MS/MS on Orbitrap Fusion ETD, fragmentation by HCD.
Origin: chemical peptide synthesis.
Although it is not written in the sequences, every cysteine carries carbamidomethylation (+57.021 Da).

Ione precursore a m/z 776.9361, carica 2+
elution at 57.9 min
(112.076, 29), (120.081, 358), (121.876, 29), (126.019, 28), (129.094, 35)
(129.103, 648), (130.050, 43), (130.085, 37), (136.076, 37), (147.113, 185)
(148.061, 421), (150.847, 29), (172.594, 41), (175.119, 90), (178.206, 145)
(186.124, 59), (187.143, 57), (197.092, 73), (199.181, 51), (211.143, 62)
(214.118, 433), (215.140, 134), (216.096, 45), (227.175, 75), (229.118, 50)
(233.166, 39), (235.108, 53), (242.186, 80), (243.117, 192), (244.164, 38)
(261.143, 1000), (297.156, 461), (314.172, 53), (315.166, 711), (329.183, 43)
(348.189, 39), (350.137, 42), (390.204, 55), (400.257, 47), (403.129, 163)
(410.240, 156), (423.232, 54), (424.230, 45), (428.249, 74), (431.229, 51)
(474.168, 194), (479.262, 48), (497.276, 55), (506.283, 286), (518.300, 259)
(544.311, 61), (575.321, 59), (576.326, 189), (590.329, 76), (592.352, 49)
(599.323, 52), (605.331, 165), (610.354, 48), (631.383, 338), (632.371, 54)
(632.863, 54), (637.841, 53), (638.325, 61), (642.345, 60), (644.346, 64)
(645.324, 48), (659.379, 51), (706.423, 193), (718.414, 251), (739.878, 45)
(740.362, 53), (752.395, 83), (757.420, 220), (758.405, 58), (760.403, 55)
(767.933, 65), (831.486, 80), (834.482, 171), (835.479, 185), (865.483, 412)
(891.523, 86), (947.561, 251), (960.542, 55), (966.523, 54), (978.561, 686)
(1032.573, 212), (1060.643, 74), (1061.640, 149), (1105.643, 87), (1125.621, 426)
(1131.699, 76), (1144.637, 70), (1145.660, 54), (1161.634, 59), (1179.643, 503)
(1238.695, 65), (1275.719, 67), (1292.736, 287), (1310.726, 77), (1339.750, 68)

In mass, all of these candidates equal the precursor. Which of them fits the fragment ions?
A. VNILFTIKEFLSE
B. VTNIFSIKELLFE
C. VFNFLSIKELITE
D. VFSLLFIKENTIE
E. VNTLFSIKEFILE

E

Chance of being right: 99%
Labelled peaks: 261.143: y2+, 315.166: b3+, 978.561: y8+, 1179.643: b10+, 297.156: b3-H2O+, 214.118: b2+, 1125.621: y9+, 148.061: y1+, 120.081: F immonium, 1292.736: b11+, 518.300: IKEF internal, 757.420: b7-H2O+, 1032.573: b9+, 410.240: b4-H2O+, 215.140: TL internal, 891.523: y7+, 242.186: IK internal, 590.329: b10++, 227.175: IL internal, 428.249: b4+, 197.092: b2-NH3+, 1339.750: y11+, 1275.719: b11-NH3+, 767.933: prec-H2O++, 1238.695: y10+, 644.346: b6-H2O+, 1161.634: b10-H2O+, 575.321: b5+, 186.124: a2+, 758.405: b7-NH3+, 187.143: TL-CO internal, 960.542: y8-H2O+, 390.204: EFI internal, 235.108: FS internal, 199.181: IL-CO internal, 645.324: b6-NH3+, 400.257: a4+, 216.096: NT internal, 329.183: NTL internal, 130.050: y1-H2O+, 348.189: LFS internal